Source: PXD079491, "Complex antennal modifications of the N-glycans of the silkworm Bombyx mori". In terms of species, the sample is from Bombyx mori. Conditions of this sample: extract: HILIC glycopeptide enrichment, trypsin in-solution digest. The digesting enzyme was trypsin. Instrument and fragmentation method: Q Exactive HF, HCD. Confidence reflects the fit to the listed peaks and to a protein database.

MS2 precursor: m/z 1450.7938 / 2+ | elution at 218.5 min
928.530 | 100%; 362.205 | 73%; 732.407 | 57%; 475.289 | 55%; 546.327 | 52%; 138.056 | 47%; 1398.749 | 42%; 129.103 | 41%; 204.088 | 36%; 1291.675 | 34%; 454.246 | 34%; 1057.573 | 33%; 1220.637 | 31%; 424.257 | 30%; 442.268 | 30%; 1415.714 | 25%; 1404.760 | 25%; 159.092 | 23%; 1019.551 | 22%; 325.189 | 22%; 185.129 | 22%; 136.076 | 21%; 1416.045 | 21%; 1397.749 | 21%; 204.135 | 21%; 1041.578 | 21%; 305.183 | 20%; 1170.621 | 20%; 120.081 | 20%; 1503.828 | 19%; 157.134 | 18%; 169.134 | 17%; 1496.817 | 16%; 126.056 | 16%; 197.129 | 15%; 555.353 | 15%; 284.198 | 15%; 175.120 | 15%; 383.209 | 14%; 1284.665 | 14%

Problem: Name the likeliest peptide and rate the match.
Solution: ALVSAIGDKWENIVLAYEPVWAIGTGK
Estimated confidence: very strong

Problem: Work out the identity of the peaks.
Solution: y1-H2O at 129.103; immonium Y at 136.076; a2 at 157.134; immonium W at 159.092; PV-CO internal at 169.134; b2 at 185.129; PV internal at 197.129; y2 at 204.135; b3 at 284.198; y3 at 305.183; y4 at 362.205; PVW internal at 383.209; b5-H2O at 424.257; b5 at 442.268; PVWA internal at 454.246; y5 at 475.289; y6 at 546.327; b6 at 555.353; y7 at 732.407; y9 at 928.530; b10 at 1041.578; y10 at 1057.573; b11 at 1170.621; y11 at 1220.637; b12 at 1284.665; y12 at 1291.675; b13 at 1397.749; y13 at 1404.760; b14 at 1496.817; y14 at 1503.828

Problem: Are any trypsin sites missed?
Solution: 1, C-terminal to K9.